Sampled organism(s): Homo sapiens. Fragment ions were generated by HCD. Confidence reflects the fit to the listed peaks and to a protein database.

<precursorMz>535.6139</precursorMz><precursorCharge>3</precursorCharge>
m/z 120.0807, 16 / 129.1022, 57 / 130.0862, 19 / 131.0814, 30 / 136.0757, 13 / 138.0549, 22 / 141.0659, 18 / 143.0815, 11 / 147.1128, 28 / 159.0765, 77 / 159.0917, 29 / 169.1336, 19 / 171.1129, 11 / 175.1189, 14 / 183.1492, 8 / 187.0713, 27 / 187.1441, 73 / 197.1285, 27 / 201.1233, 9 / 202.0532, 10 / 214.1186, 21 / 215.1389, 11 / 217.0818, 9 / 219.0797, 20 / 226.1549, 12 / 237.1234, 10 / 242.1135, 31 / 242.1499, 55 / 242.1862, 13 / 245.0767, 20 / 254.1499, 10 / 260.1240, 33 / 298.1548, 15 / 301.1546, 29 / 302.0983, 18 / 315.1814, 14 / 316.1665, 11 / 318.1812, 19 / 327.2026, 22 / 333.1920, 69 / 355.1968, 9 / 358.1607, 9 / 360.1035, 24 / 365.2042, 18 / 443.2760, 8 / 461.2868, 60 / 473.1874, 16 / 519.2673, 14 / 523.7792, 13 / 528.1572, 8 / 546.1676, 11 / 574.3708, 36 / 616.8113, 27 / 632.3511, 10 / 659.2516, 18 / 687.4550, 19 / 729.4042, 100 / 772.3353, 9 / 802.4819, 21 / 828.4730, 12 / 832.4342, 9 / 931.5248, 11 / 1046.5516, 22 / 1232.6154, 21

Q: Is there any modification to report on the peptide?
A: No, there is none to report.

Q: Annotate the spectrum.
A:
147.1128: y1 +K
333.1920: y2 +W
461.2868: y3 +K
574.3708: y4 +I
687.4550: y5 +L
802.4819: y6 +D
931.5248: y7 +E
1046.5516: y8 +D
523.7792: y8++
1232.6154: y10 +GE
616.8113: y10++
159.0765: b2 +TG
260.1240: b3 +T
129.1022: y1-H2O
130.0862: y1-NH3
315.1814: y2-H2O
316.1665: y2-NH3
443.2760: y3-H2O
141.0659: b2-H2O
242.1135: b3-H2O
355.1968: b4-H2O
131.0814: a2
302.0983: internal GED
358.1607: internal EDL
360.1035: internal DED
473.1874: internal DEDL
159.0917: imm(W)

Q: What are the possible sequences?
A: TGTIGEDEDLIKWK (confident)